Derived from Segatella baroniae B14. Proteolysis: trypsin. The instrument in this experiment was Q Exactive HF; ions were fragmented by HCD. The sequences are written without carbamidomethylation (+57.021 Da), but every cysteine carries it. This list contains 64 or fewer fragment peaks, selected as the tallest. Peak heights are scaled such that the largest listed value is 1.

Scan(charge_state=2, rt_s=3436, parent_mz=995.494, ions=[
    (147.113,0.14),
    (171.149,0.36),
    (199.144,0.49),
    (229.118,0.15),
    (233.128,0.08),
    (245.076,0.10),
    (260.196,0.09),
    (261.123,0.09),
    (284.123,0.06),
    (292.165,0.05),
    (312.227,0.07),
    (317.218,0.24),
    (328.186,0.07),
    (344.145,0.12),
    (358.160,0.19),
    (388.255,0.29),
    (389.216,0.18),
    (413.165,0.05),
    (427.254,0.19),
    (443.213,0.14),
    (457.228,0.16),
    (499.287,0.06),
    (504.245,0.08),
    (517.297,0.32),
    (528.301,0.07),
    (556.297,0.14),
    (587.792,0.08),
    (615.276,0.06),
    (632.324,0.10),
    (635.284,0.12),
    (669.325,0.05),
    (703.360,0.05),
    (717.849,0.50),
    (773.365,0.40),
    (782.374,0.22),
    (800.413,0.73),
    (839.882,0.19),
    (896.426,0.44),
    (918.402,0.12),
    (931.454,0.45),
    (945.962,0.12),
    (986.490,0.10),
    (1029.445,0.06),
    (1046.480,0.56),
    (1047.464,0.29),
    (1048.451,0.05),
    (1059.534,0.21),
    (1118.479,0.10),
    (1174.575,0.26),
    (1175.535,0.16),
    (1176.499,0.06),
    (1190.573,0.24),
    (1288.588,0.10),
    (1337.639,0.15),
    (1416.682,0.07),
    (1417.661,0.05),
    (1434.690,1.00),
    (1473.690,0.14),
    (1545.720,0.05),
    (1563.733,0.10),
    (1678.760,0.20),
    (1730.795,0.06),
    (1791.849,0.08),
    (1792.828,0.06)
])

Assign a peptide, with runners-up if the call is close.
VVIDEPYKDMPADEAGLK (prob. 99%)

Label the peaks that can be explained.
y1 +K = 147.113, y2 +L = 260.196, y3 +G = 317.218, y4 +A = 388.255, y5 +E = 517.297, y6 +D = 632.324, y7 +A = 703.360, y8 +P = 800.413, y9 +M = 931.454, y10 +D = 1046.480, y11 +K = 1174.575, y11^2 = 587.792, y12 +Y = 1337.639, y12^2 = 669.325, y13 +P = 1434.690, y13^2 = 717.849, y14 +E = 1563.733, y14^2 = 782.374, y15 +D = 1678.760, y15^2 = 839.882, y16 +I = 1791.849, y16^2 = 896.426, y17^2 +V = 945.962, b2 +VV = 199.144, b3 +I = 312.227, b4 +D = 427.254, b5 +E = 556.297, b9 = 1059.534, b10 +M = 1190.573, b13 +PAD = 1473.690, b16 +EAG = 1730.795, y5-H2O = 499.287, y9-H2O^2 = 457.228, y10-NH3 = 1029.445, y13-H2O = 1416.682, y13-NH3 = 1417.661, y14-H2O = 1545.720, y14-H2O^2 = 773.365, a2 = 171.149, a5 = 528.301, precursor-H2O^2 = 986.490, int ID = 229.118, int PY-CO = 233.128, int DE = 245.076, int PY = 261.123, int PAD = 284.123, int YK = 292.165, int VID = 328.186, int IDE = 358.160, int PYK = 389.216, int PADE = 413.165, int PYKD = 504.245, int PYKDM = 635.284

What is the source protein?
Carboxy-processing protease (PBR_0012, D8DXI2), residues 107 to 124.